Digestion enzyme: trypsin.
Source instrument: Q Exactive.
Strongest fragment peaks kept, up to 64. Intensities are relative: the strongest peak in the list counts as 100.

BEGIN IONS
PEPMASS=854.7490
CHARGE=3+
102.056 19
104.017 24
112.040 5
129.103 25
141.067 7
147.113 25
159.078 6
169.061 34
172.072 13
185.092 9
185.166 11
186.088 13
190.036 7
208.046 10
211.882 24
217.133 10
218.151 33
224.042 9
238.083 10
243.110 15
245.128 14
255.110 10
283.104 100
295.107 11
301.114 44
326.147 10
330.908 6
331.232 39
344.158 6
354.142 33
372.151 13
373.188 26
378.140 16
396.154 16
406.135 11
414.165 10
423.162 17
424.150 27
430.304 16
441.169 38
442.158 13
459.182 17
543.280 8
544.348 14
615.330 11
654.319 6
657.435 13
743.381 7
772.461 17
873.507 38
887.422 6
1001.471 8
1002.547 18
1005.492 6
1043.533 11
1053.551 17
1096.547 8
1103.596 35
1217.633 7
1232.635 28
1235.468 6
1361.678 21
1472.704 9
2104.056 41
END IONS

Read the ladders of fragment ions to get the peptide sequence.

The 3+ precursor ion, m/z 854.7490, has neutral mass 2561.225 Da.

y-ion ladder, read starting at the C-terminus, from H2O plus a proton (19.018):
y1 147.113: +128.095 = K
y2 218.151: +71.038 = A
y3 331.232: +113.081 = L/I
y4 430.304: +99.072 = V
y5 544.348: +114.044 = N
y6 657.435: +113.087 = L/I
y7 772.461: +115.026 = D
y8 873.507: +101.046 = T
y9 1002.547: +129.040 = E
y10 1103.596: +101.049 = T
y11 1232.635: +129.039 = E
y12 1361.678: +129.043 = E
y 2104.056: +742.378 = a stretch of undetermined residues
Subtracting the last y ion from MH+: 458.18 = a stretch of undetermined residues

With a proton (1.007) as the starting point, the b ladder from the N-terminus reads:
b 301.114: +300.107 = a gap (could be H + Y, or N + W, in either order)
b 372.151: +71.037 = A
b 459.182: +87.031 = S

Putting the steps together: <gap 300.107>AS<gap 742.378>EETETDLNVLAK. This is not a full sequence. Any L could be I.

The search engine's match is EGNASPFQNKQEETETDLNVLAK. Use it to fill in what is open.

300.107 = EGN (calculated 300.107)
742.378 = PFQNKQ (calculated 742.376)
Peptide mass: 2561.225 Da (calculated).

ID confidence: near certain
Ion assignments: 102.056 = a1 | 129.103 = y1-H2O | 147.113 = y1 | 159.078 = a2 | 169.061 = b2-H2O | 172.072 = int(GN) | 185.092 = int(SP) | 186.088 = int(NA) | 217.133 = int(PF-CO) | 218.151 = y2 | 243.110 = int(QN) | 245.128 = int(PF) | 283.104 = b3-H2O | 301.114 = b3 | 331.232 = y3 | 344.158 = a4 | 354.142 = b4-H2O | 372.151 = b4 | 373.188 = int(PFQ) | 430.304 = y4 | 441.169 = b5-H2O | 442.158 = b5-NH3 | 459.182 = b5 | 544.348 = y5 | 615.330 = int(PFQNK) | 657.435 = y6 | 743.381 = int(PFQNKQ) | 772.461 = y7 | 873.507 = y8 | 1002.547 = y9 | 1043.533 = y18-H2O^2 | 1103.596 = y10 | 1232.635 = y11 | 1361.678 = y12 | 1472.704 = y13-NH3 | 2104.056 = y18